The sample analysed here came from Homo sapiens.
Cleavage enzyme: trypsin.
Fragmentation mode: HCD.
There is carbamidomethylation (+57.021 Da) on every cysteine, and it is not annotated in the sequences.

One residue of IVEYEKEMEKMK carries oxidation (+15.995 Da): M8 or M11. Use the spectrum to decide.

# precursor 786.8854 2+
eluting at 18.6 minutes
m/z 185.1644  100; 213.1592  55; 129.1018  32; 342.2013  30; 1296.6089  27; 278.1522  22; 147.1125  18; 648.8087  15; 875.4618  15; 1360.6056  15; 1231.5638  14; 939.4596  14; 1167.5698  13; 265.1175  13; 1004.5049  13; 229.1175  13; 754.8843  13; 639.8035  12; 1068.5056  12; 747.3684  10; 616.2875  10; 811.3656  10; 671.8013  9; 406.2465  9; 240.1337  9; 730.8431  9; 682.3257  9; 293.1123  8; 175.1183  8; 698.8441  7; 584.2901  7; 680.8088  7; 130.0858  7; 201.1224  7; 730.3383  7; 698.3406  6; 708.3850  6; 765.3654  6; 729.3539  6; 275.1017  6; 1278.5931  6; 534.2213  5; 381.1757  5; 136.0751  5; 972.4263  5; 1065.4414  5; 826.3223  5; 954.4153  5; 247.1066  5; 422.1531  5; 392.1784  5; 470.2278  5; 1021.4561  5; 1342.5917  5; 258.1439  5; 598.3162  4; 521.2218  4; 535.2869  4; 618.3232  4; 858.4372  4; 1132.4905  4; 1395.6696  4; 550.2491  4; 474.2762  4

When tested against y2 at 278.1522, y3 at 406.2465 and y4 at 535.2869, the placement at M8 holds and the placement at M11 does not. The site is M8: IVEYEKEM(+15.99)EKMK.

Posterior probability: 99%
Labelled peaks: 147.11 is y1 +K, 278.15 is y2 +M, 406.25 is y3 +K, 535.29 is y4 +E, 682.33 is y5 +M(+15.99), 811.37 is y6 +E, 939.46 is y7 +K, 470.23 is y7(2+), 1068.51 is y8 +E, 1231.56 is y9 +Y, 616.29 is y9(2+), 1360.61 is y10 +E, 680.81 is y10(2+), 730.34 is y11(2+) +V, 213.16 is b2 +IV, 342.20 is b3 +E, 129.10 is y1-18, 130.09 is y1-17, 618.32 is y5-64, 747.37 is y6-64, 875.46 is y7-64, 1004.50 is y8-64, 1167.57 is y9-64, 584.29 is y9-64(2+), 1296.61 is y10-64, 1342.59 is y10-18, 648.81 is y10-64(2+), 671.80 is y10-18(2+), 1395.67 is y11-64, 698.34 is y11-64(2+), 1021.46 is b8-17, 1278.59 is b10-17, 639.80 is b10-17(2+), 185.16 is a2, 754.88 is prec-64(2+), 201.12 is int. VE-28, 229.12 is int. VE, 240.13 is int. EK-18, 258.14 is int. EK, 265.12 is int. EY-28, 275.10 is int. EY-18, 293.11 is int. EY, 392.18 is int. VEY, 422.15 is int. EYE, 521.22 is int. VEYE, 534.22 is int. EKEM(+15.99), 550.25 is int. EYEK, 136.08 is immonium Y, 698.84 is y11-64(2+) M+1, 730.84 is y11(2+) M+1